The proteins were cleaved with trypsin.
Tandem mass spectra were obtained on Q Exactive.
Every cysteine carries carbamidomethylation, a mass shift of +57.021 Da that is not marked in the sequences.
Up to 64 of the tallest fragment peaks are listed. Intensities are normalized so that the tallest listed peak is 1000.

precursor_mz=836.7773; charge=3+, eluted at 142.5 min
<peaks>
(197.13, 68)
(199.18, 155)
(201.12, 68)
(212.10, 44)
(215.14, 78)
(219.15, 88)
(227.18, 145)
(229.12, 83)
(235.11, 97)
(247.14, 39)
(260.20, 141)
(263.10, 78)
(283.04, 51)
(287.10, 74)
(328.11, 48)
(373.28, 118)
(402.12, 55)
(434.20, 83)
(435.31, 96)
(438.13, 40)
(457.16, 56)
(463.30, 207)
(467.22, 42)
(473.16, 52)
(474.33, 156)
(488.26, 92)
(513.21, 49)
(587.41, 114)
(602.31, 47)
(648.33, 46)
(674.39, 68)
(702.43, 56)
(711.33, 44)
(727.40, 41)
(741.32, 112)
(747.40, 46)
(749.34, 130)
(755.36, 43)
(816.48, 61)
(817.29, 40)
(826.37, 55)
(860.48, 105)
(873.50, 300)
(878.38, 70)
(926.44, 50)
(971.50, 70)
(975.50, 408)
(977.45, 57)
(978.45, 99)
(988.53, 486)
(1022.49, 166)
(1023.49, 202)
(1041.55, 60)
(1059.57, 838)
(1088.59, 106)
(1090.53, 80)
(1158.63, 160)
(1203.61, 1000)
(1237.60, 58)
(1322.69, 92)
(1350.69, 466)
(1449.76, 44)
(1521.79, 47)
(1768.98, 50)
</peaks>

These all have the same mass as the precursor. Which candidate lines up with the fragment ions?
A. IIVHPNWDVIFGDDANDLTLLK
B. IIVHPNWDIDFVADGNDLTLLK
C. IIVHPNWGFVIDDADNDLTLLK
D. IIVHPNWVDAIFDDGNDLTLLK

Choice B (IIVHPNWDIDFVADGNDLTLLK).

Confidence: firm
Matched peaks: 1203.61 (b10+) | 1059.57 (y10+) | 988.53 (y9+) | 1350.69 (b11+) | 975.50 (b8+) | 873.50 (y8+) | 463.30 (b4+) | 1158.63 (y11+) | 474.33 (y4+) | 199.18 (a2+) | 227.18 (b2+) | 260.20 (y2+) | 373.28 (y3+) | 587.41 (y5+) | 741.32 (internal-PNWDID) | 1088.59 (b9+) | 860.48 (b7+) | 235.11 (internal-DF-CO) | 435.31 (a4+) | 488.26 (b8++) | 1322.69 (a11+) | 219.15 (internal-FV-CO) | 229.12 (internal-DI) | 263.10 (internal-DF) | 215.14 (internal-LT) | 287.10 (internal-DGN) | 971.50 (y9-NH3+) | 197.13 (internal-LT-H2O) | 674.39 (b6+) | 201.12 (internal-DI-CO) | 816.48 (y7+) | 1041.55 (y10-H2O+) | 702.43 (y6+) | 402.12 (internal-DGND) | 513.21 (internal-PNWD) | 602.31 (b10++) | 1449.76 (b12+) | 212.10 (internal-PN) | 247.14 (internal-FV)